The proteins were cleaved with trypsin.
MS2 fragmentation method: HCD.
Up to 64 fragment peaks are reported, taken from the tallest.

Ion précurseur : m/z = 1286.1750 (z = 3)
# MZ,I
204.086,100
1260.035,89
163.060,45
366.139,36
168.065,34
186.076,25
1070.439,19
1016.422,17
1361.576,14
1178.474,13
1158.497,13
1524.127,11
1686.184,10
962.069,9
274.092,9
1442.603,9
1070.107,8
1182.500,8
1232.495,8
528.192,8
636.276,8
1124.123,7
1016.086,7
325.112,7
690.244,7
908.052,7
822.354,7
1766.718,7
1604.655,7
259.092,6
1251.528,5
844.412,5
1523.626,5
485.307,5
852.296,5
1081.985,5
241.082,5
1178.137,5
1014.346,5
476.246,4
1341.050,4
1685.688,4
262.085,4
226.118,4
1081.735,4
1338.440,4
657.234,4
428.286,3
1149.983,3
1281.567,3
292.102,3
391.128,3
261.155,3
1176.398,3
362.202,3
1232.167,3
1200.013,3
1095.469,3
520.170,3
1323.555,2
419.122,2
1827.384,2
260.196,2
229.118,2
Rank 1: TC[Carbamidomethyl]EEC[Carbamidomethyl]LKNVSC[Carbamidomethyl]LWC[Carbamidomethyl]NTNK plus an N-glycan near 1541 Da; its composition is open
Confidence in the match: very likely, 90%
Other contenders: none in contention
Observed mass: 3855.503 Da
Matched peaks: 168.065 [ox HexNAc-2H2O] | 186.076 [ox HexNAc-H2O] | 204.086 [ox HexNAc] | 241.082 [int EE-H2O] | 259.092 [int EE] | 261.155 [y2] | 262.085 [b2] | 362.202 [y3] | 366.139 [ox HexHexNAc] | 391.128 [b3] | 419.122 [int C[Carbamidomethyl]EE] | 476.246 [y4] | 520.170 [b4] | 528.192 [ox Hex2HexNAc] | 636.276 [y5] | 822.354 [y6] | 908.052 [Y2^3] | 962.069 [Y3^3] | 1016.086 [Y4^3] | 1016.422 [Y4^3 13C] | 1070.107 [Y5^3] | 1070.439 [Y5^3 13C] | 1095.469 [y8] | 1158.497 [Y0^2] | 1182.500 [y9] | 1260.035 [Y1^2] | 1281.567 [y10] | 1361.576 [Y2^2] | 1442.603 [Y3^2] | 1523.626 [Y4^2] | 1524.127 [Y4^2 13C] | 1604.655 [Y5^2]